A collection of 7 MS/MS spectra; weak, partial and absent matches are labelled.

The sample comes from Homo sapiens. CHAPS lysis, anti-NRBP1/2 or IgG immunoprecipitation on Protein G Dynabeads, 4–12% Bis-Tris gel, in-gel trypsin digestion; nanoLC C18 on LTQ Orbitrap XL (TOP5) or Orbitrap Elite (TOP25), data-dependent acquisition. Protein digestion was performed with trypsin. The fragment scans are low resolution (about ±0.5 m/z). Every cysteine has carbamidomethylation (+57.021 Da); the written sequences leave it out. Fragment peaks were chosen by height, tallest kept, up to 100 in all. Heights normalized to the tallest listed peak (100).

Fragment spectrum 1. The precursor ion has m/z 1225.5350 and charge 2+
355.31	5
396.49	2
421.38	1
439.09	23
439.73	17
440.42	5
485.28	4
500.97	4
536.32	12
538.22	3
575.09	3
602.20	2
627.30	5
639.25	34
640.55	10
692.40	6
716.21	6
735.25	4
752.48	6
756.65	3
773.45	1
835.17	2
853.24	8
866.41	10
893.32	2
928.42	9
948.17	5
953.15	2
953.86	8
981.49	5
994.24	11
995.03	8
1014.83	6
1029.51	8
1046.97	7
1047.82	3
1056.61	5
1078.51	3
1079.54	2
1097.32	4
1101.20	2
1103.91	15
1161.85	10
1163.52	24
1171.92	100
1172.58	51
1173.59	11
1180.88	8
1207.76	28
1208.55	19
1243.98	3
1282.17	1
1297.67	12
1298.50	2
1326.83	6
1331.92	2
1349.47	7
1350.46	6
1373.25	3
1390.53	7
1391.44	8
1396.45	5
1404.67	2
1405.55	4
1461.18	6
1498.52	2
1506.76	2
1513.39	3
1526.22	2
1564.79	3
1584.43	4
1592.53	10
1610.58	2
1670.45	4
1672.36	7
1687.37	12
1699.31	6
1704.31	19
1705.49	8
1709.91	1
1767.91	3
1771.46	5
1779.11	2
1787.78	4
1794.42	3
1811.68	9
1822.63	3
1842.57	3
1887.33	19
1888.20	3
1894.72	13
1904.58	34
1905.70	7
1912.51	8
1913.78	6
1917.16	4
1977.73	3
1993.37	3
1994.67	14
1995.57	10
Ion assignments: [(439.09, "y3"), (639.25, "y5"), (752.48, "y6"), (866.41, "y7"), (1894.72, "y15"), (1350.46, "b11"), (1584.43, "b13"), (1811.68, "b15"), (735.25, "y6-NH3"), (1994.67, "b17-NH3"), (1103.91, "y18-H2O^2+ or y18-NH3^2+"), (1995.57, "b17-NH3 13C")]
Peptide matches:
- LIEAEDNM[Dioxidation]NCQM[Oxidation]SNITVTYR 85%
Formula: C98H160N28O39S3
Calculated monoisotopic mass: 2449.0560 Da
Precursor error: -0.2 ppm
Share of listed intensity explained: 17%
Residues the ladder does not order: L1-E5, D6-Q11, M12-S13, T16-V17, T18-R20

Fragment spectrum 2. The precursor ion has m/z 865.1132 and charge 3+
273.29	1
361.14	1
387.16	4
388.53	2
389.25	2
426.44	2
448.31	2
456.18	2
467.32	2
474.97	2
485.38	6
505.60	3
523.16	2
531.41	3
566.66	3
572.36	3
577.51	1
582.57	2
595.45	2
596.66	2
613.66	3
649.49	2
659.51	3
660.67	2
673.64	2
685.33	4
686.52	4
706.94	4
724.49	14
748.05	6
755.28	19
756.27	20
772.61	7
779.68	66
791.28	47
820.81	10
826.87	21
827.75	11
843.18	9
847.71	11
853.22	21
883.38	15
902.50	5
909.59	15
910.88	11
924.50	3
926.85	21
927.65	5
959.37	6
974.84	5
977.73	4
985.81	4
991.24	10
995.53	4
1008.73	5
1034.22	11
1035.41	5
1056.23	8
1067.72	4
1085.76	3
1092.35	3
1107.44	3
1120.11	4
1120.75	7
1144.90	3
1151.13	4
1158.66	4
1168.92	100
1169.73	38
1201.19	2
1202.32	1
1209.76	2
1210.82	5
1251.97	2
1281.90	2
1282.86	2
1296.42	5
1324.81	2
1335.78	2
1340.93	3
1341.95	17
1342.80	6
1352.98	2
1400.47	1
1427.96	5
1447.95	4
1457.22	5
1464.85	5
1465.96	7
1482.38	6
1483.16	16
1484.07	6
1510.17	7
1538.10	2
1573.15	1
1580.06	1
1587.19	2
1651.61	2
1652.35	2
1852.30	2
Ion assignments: [(531.41, "y4"), (659.51, "y5"), (772.61, "y6"), (909.59, "y7"), (1008.73, "y8"), (706.94, "y11^2+"), (791.28, "y13^2+"), (826.87, "y14^2+"), (883.38, "y15^2+"), (1852.30, "y16"), (926.85, "y16^2+"), (991.24, "y17^2+"), (1168.92, "y20^2+"), (779.68, "y20^3+"), (1282.86, "b12"), (843.18, "b15^2+"), (595.45, "b5-H2O"), (724.49, "b6-H2O"), (924.50, "b8-H2O"), (995.53, "b9-H2O"), (1067.72, "b10-NH3")]
Peptide matches:
- EKPEEESLAAPTW[Trp->Kynurenin]LVHLQQVER 85%
Formula: C114H181N31O38
Calculated monoisotopic mass: 2592.3184 Da
Precursor error: -0.2 ppm
Share of listed intensity explained: 46%
Residues the ladder does not order: E1-K2, P3-E5, A10-P11, W13-L14, Q19-R22

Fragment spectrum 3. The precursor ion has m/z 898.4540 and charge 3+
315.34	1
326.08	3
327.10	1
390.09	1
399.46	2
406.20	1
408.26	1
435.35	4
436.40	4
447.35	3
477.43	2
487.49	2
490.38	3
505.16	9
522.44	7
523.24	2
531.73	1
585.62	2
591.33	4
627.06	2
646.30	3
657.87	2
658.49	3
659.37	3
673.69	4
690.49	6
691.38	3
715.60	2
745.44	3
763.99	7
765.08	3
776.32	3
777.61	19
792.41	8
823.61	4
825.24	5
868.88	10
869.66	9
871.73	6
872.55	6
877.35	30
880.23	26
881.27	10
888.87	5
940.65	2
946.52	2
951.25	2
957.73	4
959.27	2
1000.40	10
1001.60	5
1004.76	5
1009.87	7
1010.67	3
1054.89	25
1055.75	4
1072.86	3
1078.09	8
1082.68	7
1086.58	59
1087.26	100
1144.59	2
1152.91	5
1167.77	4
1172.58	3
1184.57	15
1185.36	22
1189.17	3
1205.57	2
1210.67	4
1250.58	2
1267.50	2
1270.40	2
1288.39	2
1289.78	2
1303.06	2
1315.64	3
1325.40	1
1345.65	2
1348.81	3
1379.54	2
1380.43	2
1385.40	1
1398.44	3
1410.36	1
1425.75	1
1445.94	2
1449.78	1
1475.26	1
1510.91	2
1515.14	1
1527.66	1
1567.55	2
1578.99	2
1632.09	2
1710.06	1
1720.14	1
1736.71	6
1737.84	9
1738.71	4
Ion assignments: [(1004.76, "y8"), (715.60, "y11^2+"), (763.99, "y12^2+"), (868.88, "y14^2+"), (1086.58, "y19^2+"), (1184.57, "y21^2+"), (1270.40, "y23^2+"), (522.44, "b6"), (957.73, "b11"), (1054.89, "b12"), (1167.77, "b13"), (690.49, "b15^2+"), (940.65, "b11-NH3"), (880.23, "b18-H2O^2+"), (1055.75, "b12 13C")]
Peptide matches:
- GPGNPVPGPLAPLPDYM[Oxidation]SEEKLQE[Methyl]K 40%
- GPGNPVPGPLAPLPDYM[Oxidation]SE[Methyl]EKLQEK 20%
- GPGNPVPGPLAPLPDYM[Oxidation]SEE[Methyl]KLQEK 20%
- GPGNPVPGPLAPLPDYM[Oxidation]SEEK[Methyl]LQEK 5%

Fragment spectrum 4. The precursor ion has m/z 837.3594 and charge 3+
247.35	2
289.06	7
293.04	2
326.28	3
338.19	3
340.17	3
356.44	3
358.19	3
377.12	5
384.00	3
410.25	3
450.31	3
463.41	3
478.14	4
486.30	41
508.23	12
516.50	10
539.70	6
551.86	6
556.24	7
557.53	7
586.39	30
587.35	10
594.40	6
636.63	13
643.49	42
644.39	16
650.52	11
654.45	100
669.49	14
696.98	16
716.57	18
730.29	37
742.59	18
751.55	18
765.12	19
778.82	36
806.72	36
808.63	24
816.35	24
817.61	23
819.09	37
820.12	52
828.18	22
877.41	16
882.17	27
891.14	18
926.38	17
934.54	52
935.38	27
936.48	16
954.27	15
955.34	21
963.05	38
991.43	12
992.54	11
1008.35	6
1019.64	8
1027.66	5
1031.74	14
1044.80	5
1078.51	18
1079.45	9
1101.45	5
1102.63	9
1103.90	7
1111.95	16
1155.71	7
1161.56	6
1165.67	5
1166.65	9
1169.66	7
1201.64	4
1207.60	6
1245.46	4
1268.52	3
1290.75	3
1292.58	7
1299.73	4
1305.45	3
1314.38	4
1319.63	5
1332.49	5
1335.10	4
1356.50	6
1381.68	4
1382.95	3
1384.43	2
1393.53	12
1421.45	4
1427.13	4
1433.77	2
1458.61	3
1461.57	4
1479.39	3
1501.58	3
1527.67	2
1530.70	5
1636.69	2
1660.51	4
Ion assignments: [(289.06, "y2"), (586.39, "y5"), (643.49, "y6"), (730.29, "y7"), (877.41, "y8"), (991.43, "y10"), (1078.51, "y11"), (1207.60, "y12"), (696.98, "y14^2+"), (778.82, "y15^2+"), (828.18, "y16^2+"), (955.34, "b9"), (817.61, "b16^2+"), (891.14, "b17^2+"), (963.05, "b19^2+"), (1111.95, "b22^2+"), (819.09, "y16-H2O^2+"), (1101.45, "b10-NH3"), (751.55, "b14-H2O^2+"), (808.63, "b16-H2O^2+"), (882.17, "b17-H2O^2+"), (1102.63, "b22-H2O^2+"), (934.54, "y9 or b18^2+"), (587.35, "y5 13C"), (644.39, "y6 13C"), (1079.45, "y11 13C")]
Peptide matches:
- QDHPSSM[Oxidation]GVYGQESGGFSGPGE[Methyl]NR 55%
- QDH[Oxidation]PSSMGVYGQESGGFSGPGE[Methyl]NR 15%
- QDHP[Oxidation]SSMGVYGQESGGFSGPGE[Methyl]NR 15%

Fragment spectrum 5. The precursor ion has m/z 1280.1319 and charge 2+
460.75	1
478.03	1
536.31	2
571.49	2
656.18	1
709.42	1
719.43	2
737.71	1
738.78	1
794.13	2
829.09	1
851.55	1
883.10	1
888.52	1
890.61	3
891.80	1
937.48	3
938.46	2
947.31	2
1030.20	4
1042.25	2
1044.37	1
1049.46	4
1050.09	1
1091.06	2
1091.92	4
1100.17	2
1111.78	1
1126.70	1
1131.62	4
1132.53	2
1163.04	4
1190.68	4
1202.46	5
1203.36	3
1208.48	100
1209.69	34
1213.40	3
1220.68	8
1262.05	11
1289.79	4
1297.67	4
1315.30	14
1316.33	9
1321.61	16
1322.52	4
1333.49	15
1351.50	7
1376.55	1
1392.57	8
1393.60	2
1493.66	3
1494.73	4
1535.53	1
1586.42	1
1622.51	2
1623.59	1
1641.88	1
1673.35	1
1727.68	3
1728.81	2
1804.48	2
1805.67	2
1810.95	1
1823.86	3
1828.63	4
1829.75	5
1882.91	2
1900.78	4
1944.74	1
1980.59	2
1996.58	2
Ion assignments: [(937.48, "y8"), (1208.48, "y11"), (1321.61, "y12"), (1392.57, "y13"), (1493.66, "y14"), (1727.68, "y16"), (1828.63, "y17"), (1351.50, "b14"), (1333.49, "b14-H2O"), (938.46, "y8 13C"), (1322.52, "y12 13C"), (1393.60, "y13 13C"), (1728.81, "y16 13C"), (1829.75, "y17 13C")]
Peptide matches:
- STATTPTATSFTAIPSSSLGTTW[Oxidation]TR 70%

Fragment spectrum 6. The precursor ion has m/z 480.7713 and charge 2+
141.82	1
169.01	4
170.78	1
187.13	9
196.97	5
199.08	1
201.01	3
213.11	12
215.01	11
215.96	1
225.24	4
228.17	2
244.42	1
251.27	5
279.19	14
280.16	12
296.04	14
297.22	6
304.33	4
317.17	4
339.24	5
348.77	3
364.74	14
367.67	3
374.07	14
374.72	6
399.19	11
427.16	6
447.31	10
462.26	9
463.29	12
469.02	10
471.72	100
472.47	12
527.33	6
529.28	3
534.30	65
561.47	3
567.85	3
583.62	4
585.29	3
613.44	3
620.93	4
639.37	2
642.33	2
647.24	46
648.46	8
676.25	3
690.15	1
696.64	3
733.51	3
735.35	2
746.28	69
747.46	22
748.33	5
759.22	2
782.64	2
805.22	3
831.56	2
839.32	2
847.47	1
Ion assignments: [(447.31, "y3"), (534.30, "y4"), (647.24, "y5"), (746.28, "y6"), (374.07, "y6^2+"), (215.01, "b2"), (427.16, "b4"), (364.74, "y6-H2O^2+"), (196.97, "b2-H2O"), (296.04, "b3-H2O"), (639.37, "b6-H2O"), (187.13, "a2"), (399.19, "a4"), (471.72, "precursor-H2O^2+"), (747.46, "y6 13C")]
Peptide matches:
- LTVLSE[Methyl]ER 85%
Formula: C41H73N11O15
Calculated monoisotopic mass: 959.5288 Da
Precursor error: -0.7 ppm
Share of listed intensity explained: 66%
Residues the ladder does not order: L1-T2, E6-R8

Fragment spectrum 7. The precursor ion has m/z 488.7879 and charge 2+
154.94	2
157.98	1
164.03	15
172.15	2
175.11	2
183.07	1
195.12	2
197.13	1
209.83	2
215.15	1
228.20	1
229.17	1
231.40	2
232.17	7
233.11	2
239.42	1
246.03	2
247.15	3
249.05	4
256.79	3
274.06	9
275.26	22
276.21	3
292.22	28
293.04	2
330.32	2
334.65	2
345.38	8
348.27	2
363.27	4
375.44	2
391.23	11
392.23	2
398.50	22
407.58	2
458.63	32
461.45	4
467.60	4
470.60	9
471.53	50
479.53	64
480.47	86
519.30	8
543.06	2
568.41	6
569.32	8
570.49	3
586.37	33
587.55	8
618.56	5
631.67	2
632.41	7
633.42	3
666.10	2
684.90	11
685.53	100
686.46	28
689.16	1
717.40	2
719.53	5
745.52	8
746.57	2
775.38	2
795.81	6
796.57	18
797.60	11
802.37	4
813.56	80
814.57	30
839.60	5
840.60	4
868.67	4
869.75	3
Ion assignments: [(232.17, "y2"), (345.38, "y3"), (586.37, "y5"), (685.53, "y6"), (813.56, "y7"), (164.03, "b1"), (292.22, "b2"), (391.23, "b3"), (519.30, "b4"), (632.41, "b5"), (745.52, "b6"), (568.41, "y5-H2O"), (569.32, "y5-NH3"), (796.57, "y7-NH3"), (274.06, "b2-H2O"), (275.26, "b2-NH3"), (363.27, "a3"), (479.53, "precursor-H2O^2+"), (392.23, "b3 13C"), (570.49, "y5-NH3 13C"), (587.55, "y5 13C"), (633.42, "b5 13C"), (686.46, "y6 13C"), (746.57, "b6 13C"), (797.60, "y7-NH3 13C"), (814.57, "y7 13C")]
Peptide matches:
- [Delta:H(2)C(2)]-HQVQLLGR 85%
Calculated monoisotopic mass: 975.5614 Da
Precursor error: -0.2 ppm
Share of listed intensity explained: 62%
Residues the ladder does not order: G7-R8